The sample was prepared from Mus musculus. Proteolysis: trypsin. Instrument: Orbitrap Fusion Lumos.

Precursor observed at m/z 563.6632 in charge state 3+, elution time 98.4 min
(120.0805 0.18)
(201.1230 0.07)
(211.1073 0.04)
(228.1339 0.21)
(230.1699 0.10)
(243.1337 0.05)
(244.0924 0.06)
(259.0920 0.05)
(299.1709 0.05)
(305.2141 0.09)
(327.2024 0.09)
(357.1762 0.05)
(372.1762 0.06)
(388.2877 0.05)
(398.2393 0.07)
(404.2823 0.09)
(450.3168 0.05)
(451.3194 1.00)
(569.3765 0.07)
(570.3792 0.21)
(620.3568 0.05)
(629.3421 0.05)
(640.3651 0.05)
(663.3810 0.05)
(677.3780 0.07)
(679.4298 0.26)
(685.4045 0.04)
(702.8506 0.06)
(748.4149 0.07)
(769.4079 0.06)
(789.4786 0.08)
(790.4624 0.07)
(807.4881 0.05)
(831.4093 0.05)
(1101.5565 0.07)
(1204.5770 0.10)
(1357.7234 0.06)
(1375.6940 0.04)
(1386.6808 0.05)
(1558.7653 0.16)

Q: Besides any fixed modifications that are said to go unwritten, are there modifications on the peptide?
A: Yes, list a TMTpro tag on K12.

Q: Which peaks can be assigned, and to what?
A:
y1	451.3194
y3	679.4298
b2	228.1339
cleaved tag	305.2141
b3	327.2024
y4-H2O	789.4786
y4-NH3	790.4624
b4	398.2393
b7	769.4079
internal-QD	244.0924
internal-LEE	372.1762
y4	807.4881
internal-QVA	299.1709
internal-EE	259.0920
internal-LQD	357.1762
internal-LE	243.1337
b6	640.3651
b2-NH3	211.1073

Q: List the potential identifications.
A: VQVALEELQDLK[TMTpro] (firm, 99%)

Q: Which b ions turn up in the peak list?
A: b2, b3, b4, b6 and b7.